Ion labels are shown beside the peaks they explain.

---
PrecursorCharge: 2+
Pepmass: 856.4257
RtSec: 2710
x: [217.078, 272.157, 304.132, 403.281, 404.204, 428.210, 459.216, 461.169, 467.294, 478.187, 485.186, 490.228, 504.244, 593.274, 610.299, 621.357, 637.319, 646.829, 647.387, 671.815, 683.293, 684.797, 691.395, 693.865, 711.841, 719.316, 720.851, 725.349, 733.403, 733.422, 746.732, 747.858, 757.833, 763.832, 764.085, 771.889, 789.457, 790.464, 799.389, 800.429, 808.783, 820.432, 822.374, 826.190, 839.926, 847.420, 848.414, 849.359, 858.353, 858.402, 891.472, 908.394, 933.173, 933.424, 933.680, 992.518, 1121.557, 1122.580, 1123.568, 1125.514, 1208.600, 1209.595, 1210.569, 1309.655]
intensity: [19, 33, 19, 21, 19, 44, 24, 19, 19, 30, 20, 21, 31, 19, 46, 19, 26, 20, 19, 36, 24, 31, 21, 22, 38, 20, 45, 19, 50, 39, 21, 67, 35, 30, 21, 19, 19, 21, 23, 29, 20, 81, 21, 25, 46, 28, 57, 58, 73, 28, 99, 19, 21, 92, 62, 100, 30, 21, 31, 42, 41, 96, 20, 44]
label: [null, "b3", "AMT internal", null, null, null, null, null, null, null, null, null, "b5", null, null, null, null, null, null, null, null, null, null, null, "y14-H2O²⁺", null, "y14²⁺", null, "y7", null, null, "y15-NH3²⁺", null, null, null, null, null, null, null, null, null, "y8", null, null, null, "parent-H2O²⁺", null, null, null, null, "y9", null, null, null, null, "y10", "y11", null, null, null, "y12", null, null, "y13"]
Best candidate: SIAMTSETASSTIDGLK [99%]
Modified residues: none | Error: +1.3 ppm | Bonds covered: 8 of 16 | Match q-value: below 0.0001 | Observed mass: 1710.837 Da | Order taken from the database: S1-A3, S11-K17

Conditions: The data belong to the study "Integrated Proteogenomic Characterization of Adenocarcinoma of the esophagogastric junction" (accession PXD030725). The analysed material came from Homo sapiens. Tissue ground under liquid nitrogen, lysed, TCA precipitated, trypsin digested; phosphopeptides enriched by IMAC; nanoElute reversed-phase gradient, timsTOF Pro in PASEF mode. Recorded for this sample: material: esophagogastric junction tissue. The digestion used trypsin.